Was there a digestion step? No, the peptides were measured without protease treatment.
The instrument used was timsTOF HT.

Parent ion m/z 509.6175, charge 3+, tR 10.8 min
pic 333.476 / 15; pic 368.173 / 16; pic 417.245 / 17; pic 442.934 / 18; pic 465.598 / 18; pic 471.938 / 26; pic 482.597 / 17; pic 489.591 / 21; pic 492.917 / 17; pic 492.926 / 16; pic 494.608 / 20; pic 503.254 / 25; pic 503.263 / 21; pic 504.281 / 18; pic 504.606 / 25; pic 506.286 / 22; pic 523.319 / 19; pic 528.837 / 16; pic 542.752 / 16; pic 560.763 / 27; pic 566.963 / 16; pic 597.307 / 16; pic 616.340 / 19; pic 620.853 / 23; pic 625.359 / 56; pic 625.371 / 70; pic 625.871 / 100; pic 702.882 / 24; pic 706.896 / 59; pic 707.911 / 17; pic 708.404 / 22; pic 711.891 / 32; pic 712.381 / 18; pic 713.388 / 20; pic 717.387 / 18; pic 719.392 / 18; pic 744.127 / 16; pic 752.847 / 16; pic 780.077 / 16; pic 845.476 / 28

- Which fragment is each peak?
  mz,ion
417.245,y11+++
503.254,y5+
504.281,b8-NH3++
616.340,y6+
625.359,b10-H2O++
625.371,y11++
625.871,y11++ isotope
706.896,y12++
717.387,y7+
845.476,y8+

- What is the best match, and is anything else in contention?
  NYYLKKTISRSPG (prob. 0.99)